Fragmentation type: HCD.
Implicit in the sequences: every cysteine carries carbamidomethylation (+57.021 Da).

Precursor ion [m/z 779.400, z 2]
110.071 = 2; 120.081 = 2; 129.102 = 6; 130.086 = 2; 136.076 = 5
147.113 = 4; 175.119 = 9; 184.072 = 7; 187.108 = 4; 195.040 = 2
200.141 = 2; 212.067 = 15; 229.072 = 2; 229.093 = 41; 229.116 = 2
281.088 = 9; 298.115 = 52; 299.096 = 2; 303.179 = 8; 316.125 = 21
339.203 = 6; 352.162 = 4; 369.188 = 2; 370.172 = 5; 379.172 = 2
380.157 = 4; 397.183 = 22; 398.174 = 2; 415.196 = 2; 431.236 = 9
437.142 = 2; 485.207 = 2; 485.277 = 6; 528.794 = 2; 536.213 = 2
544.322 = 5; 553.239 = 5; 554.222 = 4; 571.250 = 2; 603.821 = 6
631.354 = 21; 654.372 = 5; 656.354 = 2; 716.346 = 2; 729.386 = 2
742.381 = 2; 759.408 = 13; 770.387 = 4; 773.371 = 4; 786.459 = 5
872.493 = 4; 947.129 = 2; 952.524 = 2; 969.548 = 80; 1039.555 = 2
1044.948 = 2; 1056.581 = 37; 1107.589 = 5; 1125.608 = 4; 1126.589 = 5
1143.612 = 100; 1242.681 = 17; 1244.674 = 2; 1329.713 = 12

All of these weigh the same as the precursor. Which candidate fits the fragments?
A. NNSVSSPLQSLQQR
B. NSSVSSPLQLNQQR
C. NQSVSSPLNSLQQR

NNSVSSPLQSLQQR (A). Match counts for b and y ions: 17 for A, 3 for B and 5 for C.

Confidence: 0.99
What each peak is: 175.119 (y1) | 187.108 (SV internal) | 212.067 (b2-NH3) | 229.093 (b2) | 298.115 (b3-H2O) | 299.096 (b3-NH3) | 303.179 (y2) | 316.125 (b3) | 339.203 (PLQ internal) | 397.183 (b4-H2O) | 415.196 (b4) | 431.236 (y3) | 485.277 (y8^2) | 528.794 (y9^2) | 544.322 (y4) | 571.250 (b6-H2O) | 631.354 (y5) | 656.354 (y12-H2O^2) | 742.381 (y6-NH3) | 759.408 (y6) | 872.493 (y7) | 952.524 (y8-NH3) | 969.548 (y8) | 1039.555 (y9-NH3) | 1056.581 (y9) | 1125.608 (y10-H2O) | 1126.589 (y10-NH3) | 1143.612 (y10) | 1242.681 (y11) | 1329.713 (y12)